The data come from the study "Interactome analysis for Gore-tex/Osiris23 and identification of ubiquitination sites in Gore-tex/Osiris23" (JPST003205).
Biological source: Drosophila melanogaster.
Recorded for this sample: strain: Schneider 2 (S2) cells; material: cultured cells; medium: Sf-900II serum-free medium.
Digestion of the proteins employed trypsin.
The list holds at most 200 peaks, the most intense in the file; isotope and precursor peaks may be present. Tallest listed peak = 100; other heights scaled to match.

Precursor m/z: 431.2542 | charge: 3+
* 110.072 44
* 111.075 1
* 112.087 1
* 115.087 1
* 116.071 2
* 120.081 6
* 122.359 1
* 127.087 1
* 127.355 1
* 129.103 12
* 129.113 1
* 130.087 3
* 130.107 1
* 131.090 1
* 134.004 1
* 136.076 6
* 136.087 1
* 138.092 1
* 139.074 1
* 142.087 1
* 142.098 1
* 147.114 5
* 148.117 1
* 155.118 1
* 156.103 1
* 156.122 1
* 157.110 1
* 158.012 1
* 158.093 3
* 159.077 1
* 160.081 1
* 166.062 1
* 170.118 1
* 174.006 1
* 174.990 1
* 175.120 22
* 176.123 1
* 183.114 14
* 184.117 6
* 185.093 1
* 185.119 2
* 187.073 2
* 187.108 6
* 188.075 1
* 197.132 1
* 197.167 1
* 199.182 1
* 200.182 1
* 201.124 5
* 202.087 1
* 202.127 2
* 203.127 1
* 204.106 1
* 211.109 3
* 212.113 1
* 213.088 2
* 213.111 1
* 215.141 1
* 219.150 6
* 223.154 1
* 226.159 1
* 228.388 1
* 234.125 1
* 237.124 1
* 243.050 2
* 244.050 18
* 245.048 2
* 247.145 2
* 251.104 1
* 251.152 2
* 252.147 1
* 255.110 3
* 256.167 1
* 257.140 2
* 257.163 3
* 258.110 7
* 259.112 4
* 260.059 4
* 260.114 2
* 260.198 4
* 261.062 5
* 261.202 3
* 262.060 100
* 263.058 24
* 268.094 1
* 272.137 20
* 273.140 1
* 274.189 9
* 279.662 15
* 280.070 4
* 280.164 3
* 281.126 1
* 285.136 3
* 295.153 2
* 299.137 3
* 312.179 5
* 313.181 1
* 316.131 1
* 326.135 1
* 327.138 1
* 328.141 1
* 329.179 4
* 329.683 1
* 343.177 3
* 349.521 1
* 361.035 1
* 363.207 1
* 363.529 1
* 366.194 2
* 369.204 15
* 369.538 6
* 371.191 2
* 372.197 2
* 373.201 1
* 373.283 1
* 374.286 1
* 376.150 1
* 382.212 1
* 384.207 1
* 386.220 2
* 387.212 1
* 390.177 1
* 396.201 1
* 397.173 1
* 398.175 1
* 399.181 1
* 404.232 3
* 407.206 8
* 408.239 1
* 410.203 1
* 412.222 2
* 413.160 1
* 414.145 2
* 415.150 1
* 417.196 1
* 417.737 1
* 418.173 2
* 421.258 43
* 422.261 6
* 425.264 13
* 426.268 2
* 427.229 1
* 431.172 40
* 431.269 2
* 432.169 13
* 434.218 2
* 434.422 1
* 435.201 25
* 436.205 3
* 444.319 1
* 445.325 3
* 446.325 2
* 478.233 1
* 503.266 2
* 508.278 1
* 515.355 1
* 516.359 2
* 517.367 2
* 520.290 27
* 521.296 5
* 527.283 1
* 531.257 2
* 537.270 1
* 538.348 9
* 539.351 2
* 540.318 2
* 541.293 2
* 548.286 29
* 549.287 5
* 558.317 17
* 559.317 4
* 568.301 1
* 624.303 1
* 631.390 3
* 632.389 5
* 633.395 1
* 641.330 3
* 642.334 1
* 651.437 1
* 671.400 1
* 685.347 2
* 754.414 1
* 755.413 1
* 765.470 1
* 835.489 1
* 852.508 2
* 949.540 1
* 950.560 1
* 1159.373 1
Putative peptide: DVKPSNILLHR (high, 99%)
Mods: none
Chemical formula: C57H98N18O16
Error: -0.0 ppm
Share of listed intensity explained: 16%
Bonds covered: 7 of 10
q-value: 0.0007
Protein match: mitogen-activated protein kinase kinase (Mkk4, Q7KPX5)
Location: 249-259
Species: Drosophila melanogaster
Order not fixed by the main ion series: D1-P4
Assignments: [(110.072, "imm. H"), (111.075, "imm. H isotope"), (112.087, "imm. R-NH3"), (129.113, "imm. R"), (157.110, "y1-H2O"), (158.093, "y1-NH3"), (175.120, "y1"), (176.123, "y1 isotope"), (187.108, "a2"), (295.153, "y2-NH3"), (312.179, "y2"), (313.181, "y2 isotope"), (408.239, "y3-NH3"), (425.264, "y3"), (426.268, "y3 isotope"), (527.283, "b5"), (538.348, "y4"), (539.351, "y4 isotope"), (624.303, "b6-NH3"), (641.330, "b6"), (642.334, "b6 isotope"), (651.437, "y5"), (754.414, "b7"), (755.413, "b7 isotope"), (765.470, "y6"), (835.489, "y7-NH3"), (852.508, "y7")]